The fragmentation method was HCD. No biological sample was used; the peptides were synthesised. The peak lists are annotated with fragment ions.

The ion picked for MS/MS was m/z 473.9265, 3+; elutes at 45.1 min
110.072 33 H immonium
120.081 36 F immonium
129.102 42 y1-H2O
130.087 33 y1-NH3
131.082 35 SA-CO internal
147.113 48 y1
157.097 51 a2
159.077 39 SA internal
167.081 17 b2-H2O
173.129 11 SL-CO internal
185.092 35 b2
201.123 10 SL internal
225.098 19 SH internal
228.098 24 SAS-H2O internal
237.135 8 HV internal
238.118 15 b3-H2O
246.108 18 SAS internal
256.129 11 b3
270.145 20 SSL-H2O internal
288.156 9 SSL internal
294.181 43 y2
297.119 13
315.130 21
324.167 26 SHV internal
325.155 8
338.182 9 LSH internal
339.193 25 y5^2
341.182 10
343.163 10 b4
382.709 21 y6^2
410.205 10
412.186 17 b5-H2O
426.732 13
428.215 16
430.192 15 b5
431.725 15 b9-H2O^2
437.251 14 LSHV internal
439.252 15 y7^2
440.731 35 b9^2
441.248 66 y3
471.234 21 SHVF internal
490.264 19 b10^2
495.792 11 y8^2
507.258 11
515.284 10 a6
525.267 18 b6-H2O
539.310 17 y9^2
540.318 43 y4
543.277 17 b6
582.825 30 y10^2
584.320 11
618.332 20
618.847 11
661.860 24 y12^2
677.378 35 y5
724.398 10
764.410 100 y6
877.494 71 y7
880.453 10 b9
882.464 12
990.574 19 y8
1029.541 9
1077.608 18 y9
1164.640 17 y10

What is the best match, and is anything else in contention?
PSASSLLSHVFFK, 99%

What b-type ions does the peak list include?
b2, b3, b4, b5, b6, b9 and b10.

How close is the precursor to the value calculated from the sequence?
Theoretical m/z 473.9259; mass error +1.3 ppm.

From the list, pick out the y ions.
y1, y2, y3, y4, y5, y6, y7, y8, y9, y10 and y12.

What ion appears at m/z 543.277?
Ion: b6. m/z: 543.277. Corresponds to the first 6 residues (PSASSL), charge 1+.